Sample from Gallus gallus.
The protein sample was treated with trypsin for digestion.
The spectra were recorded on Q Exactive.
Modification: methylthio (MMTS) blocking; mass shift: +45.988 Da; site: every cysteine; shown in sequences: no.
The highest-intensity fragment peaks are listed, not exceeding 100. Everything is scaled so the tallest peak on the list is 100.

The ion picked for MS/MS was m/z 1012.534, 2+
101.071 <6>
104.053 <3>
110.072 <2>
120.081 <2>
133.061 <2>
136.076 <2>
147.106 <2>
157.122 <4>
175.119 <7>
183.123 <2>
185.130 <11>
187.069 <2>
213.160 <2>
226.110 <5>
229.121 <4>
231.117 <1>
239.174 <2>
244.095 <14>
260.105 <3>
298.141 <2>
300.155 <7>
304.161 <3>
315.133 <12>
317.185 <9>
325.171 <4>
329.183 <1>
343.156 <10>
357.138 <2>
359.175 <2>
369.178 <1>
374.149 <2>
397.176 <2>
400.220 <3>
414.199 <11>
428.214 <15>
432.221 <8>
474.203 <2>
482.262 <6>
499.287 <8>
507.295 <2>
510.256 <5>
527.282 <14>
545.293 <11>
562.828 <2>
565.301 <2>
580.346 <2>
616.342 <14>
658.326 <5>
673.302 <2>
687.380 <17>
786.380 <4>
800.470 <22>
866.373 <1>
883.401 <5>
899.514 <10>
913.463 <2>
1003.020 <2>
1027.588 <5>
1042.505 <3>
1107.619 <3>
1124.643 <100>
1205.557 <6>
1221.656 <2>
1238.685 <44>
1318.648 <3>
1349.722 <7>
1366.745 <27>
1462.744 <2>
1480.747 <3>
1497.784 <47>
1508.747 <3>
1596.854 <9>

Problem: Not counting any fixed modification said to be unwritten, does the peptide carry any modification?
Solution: No reportable modification.

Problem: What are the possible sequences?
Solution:
1) LADQVMQNPQVLAALQER (confidence 99%)

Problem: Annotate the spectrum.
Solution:
101.07 → Imm-Q
104.05 → Imm-M
175.12 → y1
185.13 → b2
213.16 → int(VL)
231.12 → int(VM)
244.10 → int(DQ)
260.11 → int(MQ)
300.16 → b3
304.16 → y2
315.13 → int(ADQ)
359.18 → int(QVM)
374.15 → int(MQN)
400.22 → a4
414.20 → int(ADQV)
428.21 → b4
432.22 → y3
474.20 → int(DQVM)
499.29 → a5
510.26 → b5-NH3
527.28 → b5
562.83 → y10^2
580.35 → int(PQVLAA)
616.34 → y5
658.33 → b6
687.38 → y6
786.38 → b7
800.47 → y7
883.40 → b8-NH3
1027.59 → y9
1107.62 → y10-NH3
1124.64 → y10
1221.66 → y11-NH3
1238.69 → y11
1349.72 → y12-NH3
1366.75 → y12
1462.74 → b14-NH3
1480.75 → y13-NH3
1497.78 → y13
1596.85 → y14
Looks chimeric with: VEMESQIYEIHEDLMR (2+, m/z 1011.47): y7 913.46, y8 1042.51, y9 1205.56, y10 1318.65